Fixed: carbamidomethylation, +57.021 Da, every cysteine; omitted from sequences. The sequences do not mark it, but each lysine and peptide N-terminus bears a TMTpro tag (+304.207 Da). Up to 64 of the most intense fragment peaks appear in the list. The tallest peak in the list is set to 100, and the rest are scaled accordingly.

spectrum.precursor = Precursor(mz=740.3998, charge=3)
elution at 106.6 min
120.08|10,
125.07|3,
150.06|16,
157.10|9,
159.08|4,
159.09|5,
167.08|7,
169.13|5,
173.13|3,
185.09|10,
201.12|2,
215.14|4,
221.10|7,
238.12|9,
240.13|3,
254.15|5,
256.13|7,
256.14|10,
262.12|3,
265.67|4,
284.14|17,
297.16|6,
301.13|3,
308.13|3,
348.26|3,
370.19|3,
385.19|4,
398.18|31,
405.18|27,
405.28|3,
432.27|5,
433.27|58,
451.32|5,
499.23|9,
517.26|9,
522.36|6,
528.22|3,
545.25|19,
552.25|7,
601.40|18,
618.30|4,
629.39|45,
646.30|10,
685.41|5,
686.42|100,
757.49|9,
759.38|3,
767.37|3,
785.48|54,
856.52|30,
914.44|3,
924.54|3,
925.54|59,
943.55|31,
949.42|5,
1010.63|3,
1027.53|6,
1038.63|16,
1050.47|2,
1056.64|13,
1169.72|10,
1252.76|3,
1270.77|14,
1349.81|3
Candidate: QPVGVASIITPWNFPSAM
Confidence in the match: 0.99
Not ruled out: nothing close
Mods: only the fixed ones
Calculated monoisotopic mass: 2218.1781 Da
Precursor error: -0.2 ppm
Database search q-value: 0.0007
Source protein: Succinate-semialdehyde dehydrogenase, mitochondrial (Aldh5a1, P51650)
Species: Rattus norvegicus
Observed mass: 2218.178 Da
Cleavage: one end was not made by the enzyme
Residues the ladder does not order: P2-V3, P11-N13
Peaks accounted for:
  150.06 y1
  221.10 y2
  308.13 y3
  405.18 y4
  552.25 y5
  949.42 y8
  1050.47 y9
  433.27 b1
  629.39 b3
  686.42 b4
  785.48 b5
  856.52 b6
  943.55 b7
  1056.64 b8
  1169.72 b9
  1270.77 b10
  925.54 b7-H2O
  1038.63 b8-H2O
  1252.76 b10-H2O
  1349.81 b11-H2O
  405.28 a1
  601.40 a3
  757.49 a5
  157.10 internal VG
  159.08 internal AS
  167.08 internal PS-H2O
  173.13 internal SI-CO
  185.09 internal PS
  201.12 internal SI
  215.14 internal IT
  238.12 internal PSA-H2O
  254.15 internal PVG
  256.13 internal PSA
  256.14 internal PW-CO
  262.12 internal NF
  284.14 internal PW
  301.13 internal WN
  385.19 internal TPW
  398.18 internal PWN
  499.23 internal TPWN
  545.25 internal PWNF
  120.08 F immonium
  159.09 W immonium

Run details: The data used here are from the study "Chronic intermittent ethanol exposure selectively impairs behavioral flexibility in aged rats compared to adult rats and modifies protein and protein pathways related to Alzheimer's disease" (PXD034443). Sampled organism(s): Rattus norvegicus. Experimental condition: material: hippocampus; time: young adult (8 weeks old at start); tmt mix: ethanol gavage and water gavage rats; fraction: 18. Digestion enzyme: trypsin. Spectra from Q Exactive HF.